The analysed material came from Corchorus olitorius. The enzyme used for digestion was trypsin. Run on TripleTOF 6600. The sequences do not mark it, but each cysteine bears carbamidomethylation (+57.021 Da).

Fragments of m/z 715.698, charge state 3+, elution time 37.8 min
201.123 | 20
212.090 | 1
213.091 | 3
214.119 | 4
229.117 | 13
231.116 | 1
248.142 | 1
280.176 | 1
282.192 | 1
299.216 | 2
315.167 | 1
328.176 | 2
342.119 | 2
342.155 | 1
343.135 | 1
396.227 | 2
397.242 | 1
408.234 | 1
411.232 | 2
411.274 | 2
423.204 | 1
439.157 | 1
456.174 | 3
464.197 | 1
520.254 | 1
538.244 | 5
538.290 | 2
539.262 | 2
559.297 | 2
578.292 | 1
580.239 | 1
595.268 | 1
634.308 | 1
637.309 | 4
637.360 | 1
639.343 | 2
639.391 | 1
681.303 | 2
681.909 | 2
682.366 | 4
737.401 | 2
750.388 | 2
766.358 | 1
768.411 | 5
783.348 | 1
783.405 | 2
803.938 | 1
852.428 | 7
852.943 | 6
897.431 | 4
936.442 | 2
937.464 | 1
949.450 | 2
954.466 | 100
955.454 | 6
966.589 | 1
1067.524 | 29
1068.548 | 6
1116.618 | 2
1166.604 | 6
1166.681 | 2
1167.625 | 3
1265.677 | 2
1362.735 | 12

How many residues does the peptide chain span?
Length: 19 residues.

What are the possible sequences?
1) EVVNPDEPVVIGEELDHVR 0.99

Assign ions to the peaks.
* 201.123 = a_2
* 214.119 = int VN
* 229.117 = b_2
* 328.176 = b_3
* 411.232 = y_3
* 456.174 = int NPDE
* 538.244 = int PDEPV
* 539.262 = b_5
* 637.309 = int PDEPVV
* 639.343 = y_5
* 737.401 = y_13-H2O++
* 750.388 = y_6-H2O
* 768.411 = y_6
* 783.348 = b_7
* 803.938 = y_14++
* 852.428 = y_15++
* 852.943 = y_15++ isotope
* 897.431 = y_7
* 936.442 = b_17++
* 937.464 = y_8-NH3
* 954.466 = y_8
* 955.454 = y_8 isotope
* 1067.524 = y_9
* 1166.604 = y_10
* 1167.625 = y_10 isotope
* 1265.677 = y_11
* 1362.735 = y_12

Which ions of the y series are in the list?
y3, y5, y6, y7, y8, y9, y10, y11, y12, y14 and y15.

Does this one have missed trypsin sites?
None present.